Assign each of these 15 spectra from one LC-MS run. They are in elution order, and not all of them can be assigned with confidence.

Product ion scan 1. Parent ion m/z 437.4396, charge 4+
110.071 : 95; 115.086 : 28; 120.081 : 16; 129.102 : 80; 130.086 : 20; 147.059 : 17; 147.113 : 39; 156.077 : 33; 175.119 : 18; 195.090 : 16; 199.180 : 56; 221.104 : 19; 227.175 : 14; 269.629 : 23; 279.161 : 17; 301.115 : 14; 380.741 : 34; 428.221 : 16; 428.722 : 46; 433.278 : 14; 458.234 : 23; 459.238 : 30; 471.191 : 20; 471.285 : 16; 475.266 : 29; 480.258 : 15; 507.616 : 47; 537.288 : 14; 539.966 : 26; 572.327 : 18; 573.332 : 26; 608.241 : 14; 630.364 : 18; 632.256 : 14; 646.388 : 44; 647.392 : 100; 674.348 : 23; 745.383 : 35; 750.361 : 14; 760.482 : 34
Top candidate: AAGHFHADGQFHEGEH, high, 90%
Calculated mass: 1745.7295 Da
Intensity explained: 19%
Bond coverage: 4 of 15
Residues the ladder does not order: A1-F5, H6-F11, E13-E15
Fragment ions: 110.071 = H immonium, 156.077 = y1, 115.086 = a2, 471.191 = y4, 120.081 = F immonium, 632.256 = y11++, 608.241 = y5

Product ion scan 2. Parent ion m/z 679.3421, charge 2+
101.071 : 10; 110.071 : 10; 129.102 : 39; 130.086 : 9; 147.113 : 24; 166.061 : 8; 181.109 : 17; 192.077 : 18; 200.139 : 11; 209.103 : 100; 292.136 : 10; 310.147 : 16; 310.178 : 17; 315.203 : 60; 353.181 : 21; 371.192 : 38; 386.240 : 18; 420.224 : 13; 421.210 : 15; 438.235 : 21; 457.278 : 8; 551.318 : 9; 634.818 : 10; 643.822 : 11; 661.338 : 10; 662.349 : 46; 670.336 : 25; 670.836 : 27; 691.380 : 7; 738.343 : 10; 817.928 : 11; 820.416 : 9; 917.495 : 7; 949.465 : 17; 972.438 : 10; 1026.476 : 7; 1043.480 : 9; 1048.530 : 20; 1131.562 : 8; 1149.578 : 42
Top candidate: AHTVEEAYAAPAK, very high, 99%
Calculated mass: 1356.6674 Da
Intensity explained: 66%
Bond coverage: 11 of 12
Residues the ladder does not order: P11-A12
Fragment ions: 209.103 = b2, 315.203 = y3, 1149.578 = y11, 129.102 = y1-H2O, 670.836 = p-H2O++ iso1, 670.336 = p-H2O++, 147.113 = y1, 1048.530 = y10, 386.240 = y4, 949.465 = y9, 181.109 = a2, 310.147 = b3, 200.139 = y2-H2O, 643.822 = y12++, 738.343 = b7, 110.071 = H immonium, 634.818 = y12-H2O++, 972.438 = b9, 130.086 = y1-NH3, 820.416 = y8, 1043.480 = b10, 457.278 = y5, 1131.562 = y11-H2O, 691.380 = y7

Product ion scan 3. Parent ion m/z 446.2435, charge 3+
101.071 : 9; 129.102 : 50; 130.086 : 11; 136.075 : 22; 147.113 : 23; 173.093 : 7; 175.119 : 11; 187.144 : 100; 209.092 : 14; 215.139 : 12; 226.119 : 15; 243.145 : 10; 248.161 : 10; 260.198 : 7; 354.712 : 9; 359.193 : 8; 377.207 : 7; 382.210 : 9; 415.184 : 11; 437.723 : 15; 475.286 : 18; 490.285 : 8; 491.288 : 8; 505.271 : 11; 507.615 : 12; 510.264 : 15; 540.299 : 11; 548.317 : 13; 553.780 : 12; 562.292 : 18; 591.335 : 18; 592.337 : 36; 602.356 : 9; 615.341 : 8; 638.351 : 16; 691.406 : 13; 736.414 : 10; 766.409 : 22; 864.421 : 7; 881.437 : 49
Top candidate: TINKNGAYNTLK, high, 90%
Calculated mass: 1335.7147 Da
Intensity explained: 42%
Bond coverage: 6 of 11
Residues the ladder does not order: T1-I2, N3-N5, G6-A7, N9-T10
Fragment ions: 187.144 = a2, 129.102 = y1-H2O, 147.113 = y1, 136.075 = Y immonium, 766.409 = y7, 475.286 = y4, 638.351 = y5, 215.139 = b2, 130.086 = y1-NH3, 260.198 = y2

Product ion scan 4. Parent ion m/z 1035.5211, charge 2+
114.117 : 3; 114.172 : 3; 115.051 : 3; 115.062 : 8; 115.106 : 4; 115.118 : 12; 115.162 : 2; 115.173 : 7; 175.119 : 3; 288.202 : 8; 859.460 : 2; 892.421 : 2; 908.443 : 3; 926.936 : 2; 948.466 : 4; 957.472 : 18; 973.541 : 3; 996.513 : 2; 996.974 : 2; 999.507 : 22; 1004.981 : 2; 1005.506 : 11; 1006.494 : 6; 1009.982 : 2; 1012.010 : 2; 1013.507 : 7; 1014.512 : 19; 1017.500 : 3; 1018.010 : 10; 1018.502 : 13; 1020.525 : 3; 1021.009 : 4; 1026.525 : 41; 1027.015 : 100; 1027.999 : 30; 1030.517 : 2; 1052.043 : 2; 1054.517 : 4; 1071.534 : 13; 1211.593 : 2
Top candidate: RVSQMTRPDHISNMEIR, high, 90%
Calculated mass: 2069.0259 Da
Intensity explained: 56%
Bond coverage: 5 of 16
Residues the ladder does not order: V2-R7, P8-D9, H10-E15
Fragment ions: 1027.015 = p-NH3++, 1026.525 = p-H2O++, 999.507 = y8, 957.472 = y16++, 1071.534 = b9, 288.202 = y2, 1054.517 = b9-NH3, 948.466 = b16++, 175.119 = y1, 859.460 = b7, 1211.593 = y10

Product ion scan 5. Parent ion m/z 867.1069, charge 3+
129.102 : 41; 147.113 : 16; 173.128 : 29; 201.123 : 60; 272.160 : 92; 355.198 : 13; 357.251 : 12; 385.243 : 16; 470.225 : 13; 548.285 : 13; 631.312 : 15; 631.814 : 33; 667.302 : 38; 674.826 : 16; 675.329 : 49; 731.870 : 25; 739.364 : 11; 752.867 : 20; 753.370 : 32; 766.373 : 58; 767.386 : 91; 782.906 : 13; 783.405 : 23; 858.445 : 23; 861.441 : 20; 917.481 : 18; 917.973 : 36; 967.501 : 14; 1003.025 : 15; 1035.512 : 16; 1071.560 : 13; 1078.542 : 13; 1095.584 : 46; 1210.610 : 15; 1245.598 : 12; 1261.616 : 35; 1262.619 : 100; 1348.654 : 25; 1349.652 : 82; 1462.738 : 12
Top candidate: DIETHAVPTAPEKDPFADDFKKK, high, 90%
Calculated mass: 2598.2966 Da
Intensity explained: 41%
Bond coverage: 7 of 22
Residues the ladder does not order: D1-A6, P8-A10, P11-E12, P15-K22
Fragment ions: 201.123 = a2, 766.373 = b7, 1095.584 = y9, 129.102 = y1-H2O, 667.302 = b6, 1261.616 = b12, 753.370 = b14++ iso1, 783.405 = y13++ iso1, 752.867 = b14++, 861.441 = p-NH3+++, 917.481 = y16++, 1035.512 = b10, 147.113 = y1, 631.312 = b12++, 1210.610 = y10, 782.906 = y13++, 355.198 = int. PEK, 1078.542 = y9-NH3, 470.225 = int. PEKD

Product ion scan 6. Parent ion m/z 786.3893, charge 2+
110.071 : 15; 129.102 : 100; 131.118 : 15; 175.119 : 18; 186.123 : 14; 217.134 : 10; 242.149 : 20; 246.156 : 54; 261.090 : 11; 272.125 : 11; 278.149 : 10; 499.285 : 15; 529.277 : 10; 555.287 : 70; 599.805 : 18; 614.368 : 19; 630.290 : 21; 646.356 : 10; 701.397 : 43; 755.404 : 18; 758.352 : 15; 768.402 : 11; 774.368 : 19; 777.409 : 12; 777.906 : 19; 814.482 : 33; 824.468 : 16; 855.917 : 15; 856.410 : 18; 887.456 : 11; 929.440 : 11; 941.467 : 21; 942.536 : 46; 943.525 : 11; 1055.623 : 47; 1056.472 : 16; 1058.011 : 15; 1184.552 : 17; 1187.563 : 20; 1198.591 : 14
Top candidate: AAELGNEDALANVER, high, 90%
Calculated mass: 1570.7587 Da
Intensity explained: 14%
Bond coverage: 5 of 14
Residues the ladder does not order: A1-E3, G5-E7, D8-A9, L10-E14
Fragment ions: 701.397 = y6, 1187.563 = y11, 755.404 = y7-NH3, 175.119 = y1, 887.456 = y8, 272.125 = b3
Probably mixed in: LQKEFPDWKQDGESLPPDAR [z=3] - 242.149 = b2, 246.156 = y2, 499.285 = b4, 555.287 = y5, 646.356 = b5, 941.467 = y9, 1184.552 = y11

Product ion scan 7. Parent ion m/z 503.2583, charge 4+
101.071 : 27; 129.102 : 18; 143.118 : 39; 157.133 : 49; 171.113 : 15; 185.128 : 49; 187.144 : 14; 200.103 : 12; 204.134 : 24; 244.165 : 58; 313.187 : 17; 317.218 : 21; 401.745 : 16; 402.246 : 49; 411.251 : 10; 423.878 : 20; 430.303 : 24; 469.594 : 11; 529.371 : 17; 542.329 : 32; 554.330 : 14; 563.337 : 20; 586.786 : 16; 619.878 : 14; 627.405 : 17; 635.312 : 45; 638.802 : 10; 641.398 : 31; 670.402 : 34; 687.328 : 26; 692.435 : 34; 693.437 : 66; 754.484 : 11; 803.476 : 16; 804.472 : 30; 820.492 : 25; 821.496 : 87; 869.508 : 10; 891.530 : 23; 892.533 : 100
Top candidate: KRPAPSPEEFFERYTR, low, 60%; else anything else, low, 40%
Fragment ions: 635.312 = b11-NH3++, 687.328 = y10++, 638.802 = y9++
Probably mixed in: IAQYVLLGK [z=2] - 185.128 = b2, 204.134 = y2, 313.187 = b3, 317.218 = y3, 430.303 = y4, 529.371 = y5, 692.435 = y6, 820.492 = y7, 891.530 = y8

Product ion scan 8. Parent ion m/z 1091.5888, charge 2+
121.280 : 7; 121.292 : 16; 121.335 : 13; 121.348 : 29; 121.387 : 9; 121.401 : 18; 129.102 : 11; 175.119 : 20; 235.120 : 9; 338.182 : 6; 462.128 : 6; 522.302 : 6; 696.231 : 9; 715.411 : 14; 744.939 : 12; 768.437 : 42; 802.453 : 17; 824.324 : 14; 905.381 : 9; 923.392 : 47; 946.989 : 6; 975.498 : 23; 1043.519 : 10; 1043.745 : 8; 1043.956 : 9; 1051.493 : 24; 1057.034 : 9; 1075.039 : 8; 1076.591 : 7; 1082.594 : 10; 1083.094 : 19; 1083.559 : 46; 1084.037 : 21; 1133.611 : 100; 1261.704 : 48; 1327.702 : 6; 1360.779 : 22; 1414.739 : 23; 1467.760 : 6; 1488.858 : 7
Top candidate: GIIVRNDSPMLAAEGISPSVR, high, 90%
Calculated mass: 2181.1576 Da
Intensity explained: 22%
Bond coverage: 5 of 20
Residues the ladder does not order: G1-D7, P9-M10, L11-E14, G15-V20
Fragment ions: 1083.559 = b10, 768.437 = b7, 1414.739 = y14, 175.119 = y1, 715.411 = y7, 1467.760 = b14, 1327.702 = y13

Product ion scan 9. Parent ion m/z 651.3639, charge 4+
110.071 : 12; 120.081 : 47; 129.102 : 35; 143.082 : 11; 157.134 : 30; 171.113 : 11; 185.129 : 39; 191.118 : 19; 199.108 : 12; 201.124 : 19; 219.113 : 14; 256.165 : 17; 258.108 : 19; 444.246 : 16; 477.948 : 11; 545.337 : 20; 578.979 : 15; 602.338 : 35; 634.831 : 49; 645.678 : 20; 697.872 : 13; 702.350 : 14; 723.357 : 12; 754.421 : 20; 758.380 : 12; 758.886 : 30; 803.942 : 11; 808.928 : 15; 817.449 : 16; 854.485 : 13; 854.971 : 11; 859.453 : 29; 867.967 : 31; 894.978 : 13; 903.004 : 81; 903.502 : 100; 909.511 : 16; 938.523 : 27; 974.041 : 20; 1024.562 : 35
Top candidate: LAAADITAAPTVLSVKGFRFEPAEK, high, 90%
Calculated mass: 2601.4166 Da
Intensity explained: 63%
Bond coverage: 10 of 24
Residues the ladder does not order: L1-A2, A4-I6, T11-V12, S14-E21, P22-K25
Fragment ions: 903.502 = y16++ iso1, 903.004 = y16++, 120.081 = F immonium, 185.129 = b2, 129.102 = y1-H2O, 602.338 = y16+++, 1024.562 = y19++, 157.134 = a2, 938.523 = y17++, 974.041 = y18++, 754.421 = y13++, 201.124 = int. TV, 258.108 = int. AAD, 256.165 = b3, 444.246 = y4, 702.350 = y6-H2O, 697.872 = y12++, 854.485 = y15++, 199.108 = int. PT, 171.113 = int. PT-CO, 143.082 = int. AA

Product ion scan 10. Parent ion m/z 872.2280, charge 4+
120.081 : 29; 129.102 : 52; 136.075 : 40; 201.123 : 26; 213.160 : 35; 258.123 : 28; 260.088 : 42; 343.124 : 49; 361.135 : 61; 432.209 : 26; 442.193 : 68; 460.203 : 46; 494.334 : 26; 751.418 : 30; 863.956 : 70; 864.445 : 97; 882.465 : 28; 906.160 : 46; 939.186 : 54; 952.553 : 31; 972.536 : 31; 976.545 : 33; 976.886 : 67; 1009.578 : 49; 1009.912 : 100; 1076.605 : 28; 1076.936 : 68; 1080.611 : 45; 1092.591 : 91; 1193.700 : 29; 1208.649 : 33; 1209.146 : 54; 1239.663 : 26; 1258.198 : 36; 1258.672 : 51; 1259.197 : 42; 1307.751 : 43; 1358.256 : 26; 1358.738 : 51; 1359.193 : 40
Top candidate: SGDTVVLVTVVSATKVKEGQTFFPLSVEYKEK, high, 90%
Calculated mass: 3484.8705 Da
Intensity explained: 61%
Bond coverage: 10 of 31
Residues the ladder does not order: S1-D3, L7-V8, T9-V10, S12-F22, P24-L25, S26-K32
Fragment ions: 1009.912 = y27+++ iso1, 864.445 = y7-H2O, 1092.591 = y9, 442.193 = b5-H2O, 976.886 = y26+++ iso1, 361.135 = b4, 1209.146 = y21++ iso1, 129.102 = y1-H2O, 343.124 = b4-H2O, 1009.578 = y27+++, 460.203 = b5, 260.088 = b3, 136.075 = Y immonium, 1258.198 = y22++, 213.160 = int. VL, 976.545 = y26+++, 1208.649 = y21++, 120.081 = F immonium, 882.465 = y7, 201.123 = int. TV, 1358.256 = y24++, 1239.663 = y10, 432.209 = a5

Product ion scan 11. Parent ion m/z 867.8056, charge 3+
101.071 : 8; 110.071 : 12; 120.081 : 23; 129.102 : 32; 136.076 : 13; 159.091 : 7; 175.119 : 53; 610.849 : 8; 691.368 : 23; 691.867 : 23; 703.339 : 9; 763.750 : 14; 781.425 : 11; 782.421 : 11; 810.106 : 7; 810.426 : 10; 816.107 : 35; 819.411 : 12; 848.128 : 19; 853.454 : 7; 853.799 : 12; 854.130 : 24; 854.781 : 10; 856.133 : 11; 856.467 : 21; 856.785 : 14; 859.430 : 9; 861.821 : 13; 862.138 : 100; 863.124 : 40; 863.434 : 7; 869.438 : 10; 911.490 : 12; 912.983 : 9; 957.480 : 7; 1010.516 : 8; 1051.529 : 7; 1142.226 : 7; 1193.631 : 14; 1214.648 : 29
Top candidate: IAEVRPDRLICDVLTEGVFGSRR, low, 60%; else anything else, low, 40%
Fragment ions: 862.138 = p-NH3+++, 175.119 = y1, 691.867 = b12++ iso1, 120.081 = F immonium, 691.368 = b12++, 781.425 = b7, 610.849 = y11++

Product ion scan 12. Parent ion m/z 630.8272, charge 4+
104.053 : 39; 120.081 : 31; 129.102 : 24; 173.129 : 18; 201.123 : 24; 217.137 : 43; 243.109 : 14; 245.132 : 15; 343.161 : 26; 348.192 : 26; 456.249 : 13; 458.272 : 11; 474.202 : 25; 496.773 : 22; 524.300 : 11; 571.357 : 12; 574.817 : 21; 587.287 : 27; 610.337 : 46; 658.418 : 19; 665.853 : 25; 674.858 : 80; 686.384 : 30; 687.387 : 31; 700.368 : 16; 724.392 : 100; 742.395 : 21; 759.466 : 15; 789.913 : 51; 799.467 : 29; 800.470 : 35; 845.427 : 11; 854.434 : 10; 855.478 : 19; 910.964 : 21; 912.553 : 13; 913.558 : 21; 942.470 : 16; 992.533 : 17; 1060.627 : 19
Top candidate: MINDLINQMVEAGVHLGH[Oxidation]QTRK, very high, 98%
Calculated mass: 2519.2737 Da
Intensity explained: 66%
Bond coverage: 12 of 21
Residues the ladder does not order: M1-I2, N3-D4, N7-Q8, G13-V14, G17-K22
Fragment ions: 724.392 = y13++, 674.858 = y12++, 789.913 = y14++, 610.337 = y11++, 217.137 = a2, 104.053 = M immonium, 587.287 = b5, 343.161 = int. IND, 665.853 = y12-H2O++, 474.202 = b4, 129.102 = y1-H2O, 496.773 = y8++, 574.817 = y10++, 910.964 = y16++, 742.395 = y6, 855.478 = y7, 992.533 = y8, 700.368 = b6, 942.470 = b8, 245.132 = b2, 243.109 = int. NQ, 456.249 = int. INDL, 845.427 = y15-NH3++
Probably mixed in: SLFLIDISVPR [z=2] - 201.123 = b2, 348.192 = b3, 458.272 = y4, 571.357 = y5, 686.384 = y6, 799.467 = y7, 912.553 = y8

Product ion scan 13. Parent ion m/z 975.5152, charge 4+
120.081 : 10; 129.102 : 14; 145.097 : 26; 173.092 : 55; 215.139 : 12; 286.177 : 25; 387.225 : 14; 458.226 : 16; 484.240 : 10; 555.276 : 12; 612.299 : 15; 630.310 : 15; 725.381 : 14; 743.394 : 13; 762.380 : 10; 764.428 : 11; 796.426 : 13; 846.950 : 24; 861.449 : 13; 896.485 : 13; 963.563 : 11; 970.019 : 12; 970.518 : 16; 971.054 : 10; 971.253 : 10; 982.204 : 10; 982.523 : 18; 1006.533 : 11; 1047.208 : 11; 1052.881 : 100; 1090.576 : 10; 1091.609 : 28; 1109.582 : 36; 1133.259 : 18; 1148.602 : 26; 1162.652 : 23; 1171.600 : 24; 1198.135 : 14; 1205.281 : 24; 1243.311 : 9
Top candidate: TALTDAGLPDIGEHLVGQTAFVTGASDVAGAAKAINTFAK, high, 90%
Calculated mass: 3898.0112 Da
Intensity explained: 86%
Bond coverage: 17 of 39
Residues the ladder does not order: T1-A2, P9-L15, G17-A20, G24-V28, G30-A31, A32-K33, A34-K40
Fragment ions: 1052.881 = y32+++, 173.092 = b2, 1109.582 = y34+++, 1091.609 = y11, 1148.602 = y24++, 145.097 = a2, 286.177 = b3, 1205.281 = y37+++, 1171.600 = y36+++, 846.950 = y18++, 1162.652 = y12, 1133.259 = y35+++, 970.518 = y20++ iso1, 630.310 = b7, 612.299 = b7-H2O, 387.225 = b4, 129.102 = y1-H2O, 1198.135 = y25++, 725.381 = b8-H2O, 896.485 = y19++, 743.394 = b8, 796.426 = y17++, 215.139 = int. LT, 970.019 = y20++, 555.276 = b6-H2O, 764.428 = y7, 963.563 = y9, 484.240 = b5-H2O, 1090.576 = y33+++, 120.081 = F immonium, 971.253 = p-NH3++++

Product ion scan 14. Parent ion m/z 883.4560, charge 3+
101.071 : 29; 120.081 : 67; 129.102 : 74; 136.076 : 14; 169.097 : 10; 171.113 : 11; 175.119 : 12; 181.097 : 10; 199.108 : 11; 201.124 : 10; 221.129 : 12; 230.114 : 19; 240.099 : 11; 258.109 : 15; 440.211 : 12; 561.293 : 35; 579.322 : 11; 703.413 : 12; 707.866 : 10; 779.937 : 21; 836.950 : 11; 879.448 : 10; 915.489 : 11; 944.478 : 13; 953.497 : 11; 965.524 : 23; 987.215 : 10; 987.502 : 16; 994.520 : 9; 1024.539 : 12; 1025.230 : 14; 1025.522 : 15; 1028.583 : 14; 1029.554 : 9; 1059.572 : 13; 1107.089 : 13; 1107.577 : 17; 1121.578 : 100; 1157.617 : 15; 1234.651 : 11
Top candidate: TQLKLVECIEQELPAMEQYVQR, high, 90%
Calculated mass: 2647.3350 Da
Intensity explained: 18%
Bond coverage: 6 of 21
Residues the ladder does not order: T1-Q2, L3-C8, Q11-E12, L13-Q21
Fragment ions: 101.071 = Q immonium, 230.114 = b2, 1157.617 = b10, 136.076 = Y immonium, 1028.583 = b9, 175.119 = y1, 579.322 = b10++, 915.489 = b8, 707.866 = b12++

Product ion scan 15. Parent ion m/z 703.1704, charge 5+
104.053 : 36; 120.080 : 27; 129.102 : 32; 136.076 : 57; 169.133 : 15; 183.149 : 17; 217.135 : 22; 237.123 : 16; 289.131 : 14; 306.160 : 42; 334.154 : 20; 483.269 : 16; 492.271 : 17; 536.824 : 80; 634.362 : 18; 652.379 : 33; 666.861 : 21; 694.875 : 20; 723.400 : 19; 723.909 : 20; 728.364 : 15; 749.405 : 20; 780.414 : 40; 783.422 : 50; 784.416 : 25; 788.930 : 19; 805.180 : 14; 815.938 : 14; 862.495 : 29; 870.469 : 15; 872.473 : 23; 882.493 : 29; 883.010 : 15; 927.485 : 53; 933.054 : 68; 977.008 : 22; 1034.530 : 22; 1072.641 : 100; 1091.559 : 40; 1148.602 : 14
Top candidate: RPLSPTMVTYALNDVNYMLDMADKLTAALRK, high, 90%
Calculated mass: 3510.8037 Da
Intensity explained: 46%
Bond coverage: 12 of 30
Residues the ladder does not order: R1-T6, Y10-L12, D20-K31
Fragment ions: 136.076 = Y immonium, 927.485 = y16++, 783.422 = b7, 1091.559 = y19++, 780.414 = y14-NH3++, 104.053 = M immonium, 652.379 = b6, 129.102 = y1-H2O, 882.493 = b8, 1034.530 = y18++, 977.008 = y17++, 666.861 = y12++, 788.930 = y14++, 723.400 = y13++, 634.362 = b6-H2O, 492.271 = b9++, 483.269 = b9-H2O++, 870.469 = y15++

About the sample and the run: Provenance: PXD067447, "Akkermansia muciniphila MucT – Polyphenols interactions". Derived from Akkermansia muciniphila ATCC BAA-835. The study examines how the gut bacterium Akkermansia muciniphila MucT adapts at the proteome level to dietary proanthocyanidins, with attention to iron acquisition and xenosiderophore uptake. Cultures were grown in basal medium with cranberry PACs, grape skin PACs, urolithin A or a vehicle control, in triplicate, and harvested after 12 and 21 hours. The sample was digested using trypsin. Data were collected with HCD fragmentation on Orbitrap Exploris 480.